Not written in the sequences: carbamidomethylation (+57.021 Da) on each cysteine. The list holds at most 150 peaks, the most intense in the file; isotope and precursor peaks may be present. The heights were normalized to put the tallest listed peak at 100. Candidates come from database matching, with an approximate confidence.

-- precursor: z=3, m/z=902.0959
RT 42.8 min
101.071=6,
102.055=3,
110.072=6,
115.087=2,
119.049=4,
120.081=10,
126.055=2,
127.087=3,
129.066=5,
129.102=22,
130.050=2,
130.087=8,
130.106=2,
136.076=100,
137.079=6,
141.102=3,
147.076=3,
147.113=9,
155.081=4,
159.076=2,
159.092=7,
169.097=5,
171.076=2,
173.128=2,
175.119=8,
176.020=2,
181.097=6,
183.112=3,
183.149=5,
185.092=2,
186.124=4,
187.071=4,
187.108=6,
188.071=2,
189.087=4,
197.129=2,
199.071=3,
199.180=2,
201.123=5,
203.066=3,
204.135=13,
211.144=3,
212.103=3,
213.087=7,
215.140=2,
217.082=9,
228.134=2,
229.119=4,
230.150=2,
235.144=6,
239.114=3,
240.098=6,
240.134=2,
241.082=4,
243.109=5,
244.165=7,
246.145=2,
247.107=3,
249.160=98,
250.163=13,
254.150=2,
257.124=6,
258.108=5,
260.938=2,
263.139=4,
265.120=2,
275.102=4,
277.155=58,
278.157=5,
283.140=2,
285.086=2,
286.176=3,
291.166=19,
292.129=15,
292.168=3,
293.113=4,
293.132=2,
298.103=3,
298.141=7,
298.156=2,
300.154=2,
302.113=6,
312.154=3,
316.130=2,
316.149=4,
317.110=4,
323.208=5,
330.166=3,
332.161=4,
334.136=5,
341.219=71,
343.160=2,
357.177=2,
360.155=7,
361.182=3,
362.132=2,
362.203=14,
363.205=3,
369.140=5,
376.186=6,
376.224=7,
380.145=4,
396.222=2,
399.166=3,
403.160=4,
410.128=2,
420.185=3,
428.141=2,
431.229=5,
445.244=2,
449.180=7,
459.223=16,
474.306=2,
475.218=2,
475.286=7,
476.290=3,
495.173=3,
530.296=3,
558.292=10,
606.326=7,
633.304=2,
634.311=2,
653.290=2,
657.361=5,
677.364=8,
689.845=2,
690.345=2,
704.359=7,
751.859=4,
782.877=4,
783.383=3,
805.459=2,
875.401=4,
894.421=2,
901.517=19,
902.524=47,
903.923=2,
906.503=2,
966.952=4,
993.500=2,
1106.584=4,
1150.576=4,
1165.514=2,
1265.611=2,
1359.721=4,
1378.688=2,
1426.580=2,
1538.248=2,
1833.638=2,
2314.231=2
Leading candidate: LYVSEYQQEGELDDETKAMLASGK
Posterior probability: 0.99
Elemental formula: C116H182N28O44S | Monoisotopic mass: 2703.2585 Da | Matched intensity: 55% | Cleavages seen: 15 of 23 | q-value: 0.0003 | Protein's organism: Macrostomum lignano | Residues whose order the peaks leave open: L1-Y2, S4-E9, G10-E11, D14-E15
Fragment assignments: 101.071 imm Q, 102.055 imm E, 129.102 y1-H2O+, 130.087 y1-NH3+, 130.106 y1-H2O+ isotope, 136.076 imm Y, 137.079 imm Y isotope, 147.113 y1+, 159.076 internal AS, 186.124 y2-H2O+, 187.071 internal EG, 187.108 y2-NH3+, 189.087 internal SE-CO, 199.071 internal SE-H2O, 201.123 internal LD-CO, 204.135 y2+, 217.082 internal SE, 229.119 internal LD, 230.150 internal TK, 235.144 internal YV-CO, 240.098 internal QE-H2O, 249.160 a2+, 250.163 a2+ isotope, 257.124 internal QQ, 258.108 internal QE, 263.139 internal YV, 265.120 internal EY-CO, 275.102 internal EY-H2O, 277.155 b2+, 278.157 b2+ isotope, 291.166 y3+, 292.129 internal YQ, 292.168 y3+ isotope, 293.113 internal EY, 293.132 internal YQ isotope, 298.141 internal VSE-H2O, 300.154 internal GEL, 316.149 internal VSE, 362.132 internal SEY-H2O, 362.203 y4+, 363.205 y4+ isotope, 376.224 b3+, 380.145 internal SEY, 420.185 internal YQQ, 445.244 b4-H2O+, 475.286 y5+, 476.290 y5+ isotope, 606.326 y6+, 633.304 y12++, 677.364 y7+, 689.845 y13++, 690.345 y13++ isotope, 782.877 y15++, 783.383 y15++ isotope, 805.459 y8+, 906.503 y9+, 966.952 y18-NH3++, 1150.576 y11+, 1265.611 y12+, 1378.688 y13+

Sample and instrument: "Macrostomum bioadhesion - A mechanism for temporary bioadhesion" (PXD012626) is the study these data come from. The sample comes from Macrostomum lignano. The sample: strain: DV1. The protease here was trypsin. These are HCD spectra acquired on Q Exactive.